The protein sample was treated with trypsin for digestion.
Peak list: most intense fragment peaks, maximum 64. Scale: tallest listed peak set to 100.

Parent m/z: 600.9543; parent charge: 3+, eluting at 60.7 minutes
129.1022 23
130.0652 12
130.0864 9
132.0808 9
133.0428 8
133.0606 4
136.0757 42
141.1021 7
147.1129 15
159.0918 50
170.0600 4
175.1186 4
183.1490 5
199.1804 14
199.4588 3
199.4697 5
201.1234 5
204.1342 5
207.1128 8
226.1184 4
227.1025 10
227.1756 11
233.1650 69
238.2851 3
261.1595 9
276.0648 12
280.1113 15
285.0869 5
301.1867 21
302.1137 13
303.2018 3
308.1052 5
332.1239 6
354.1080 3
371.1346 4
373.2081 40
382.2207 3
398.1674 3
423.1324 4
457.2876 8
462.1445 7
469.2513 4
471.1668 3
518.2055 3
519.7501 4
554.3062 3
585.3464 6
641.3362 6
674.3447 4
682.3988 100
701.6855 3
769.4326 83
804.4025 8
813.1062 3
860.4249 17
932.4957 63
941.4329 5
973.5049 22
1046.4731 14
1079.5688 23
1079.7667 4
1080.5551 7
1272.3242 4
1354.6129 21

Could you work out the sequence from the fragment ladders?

The precursor m/z of 600.9543 at charge 3+ translates to a neutral mass of 1799.841 Da.

y series, C-terminal end first, starting from the mass of water plus a proton (19.018):
y1 147.1129: +128.0951 = K
y2 204.1342: +57.0213 = G
y3 301.1867: +97.0525 = P
y4 457.2876: +156.1009 = R
y5 585.3464: +128.0588 = Q
y6 682.3988: +97.0524 = P
y7 769.4326: +87.0338 = S
y8 932.4957: +163.0631 = Y
y9 1079.5688: +147.0731 = F
y11 1354.6129: +275.0441 = a gap that may be C(+57.02) + D (this step gives no order)
Last y ion to whole peptide (MH+): 446.24 = a gap that this step does not resolve

Result: (446.24 Da)(275.0441 Da)FYSPQRPGK, incomplete where a mass is shown.

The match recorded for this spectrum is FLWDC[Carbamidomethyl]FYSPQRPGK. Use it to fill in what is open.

FLW weighs 446.232, for the gap of 446.24.
DC[Carbamidomethyl] weighs 275.058, for the gap of 275.0441.
The whole peptide comes to 1799.845 Da, against 1799.841 measured.

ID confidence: 99%
Peak identities: y(1) (147.11); y(2) (204.13); y(3) (301.19); y(4) (457.29); y(5) (585.35); y(6) (682.40); y(7) (769.43); y(8) (932.50); y(9) (1079.57); y(11) (1354.61); b(2) (261.16); y(1)-H2O (129.10); y(1)-NH3 (130.09); a(2) (233.17); int PQ (226.12); int DC[Carbamidomethyl] (276.06); int C[Carbamidomethyl]F-CO (280.11); int WD (302.11); int C[Carbamidomethyl]F (308.11); int PQR (382.22); int FYS (398.17); int DC[Carbamidomethyl]F (423.13); int WDC[Carbamidomethyl] (462.14); int SPQR (469.25); int C[Carbamidomethyl]FY (471.17); Imm-C(cam) (133.04); Imm-Y (136.08); Imm-W (159.09)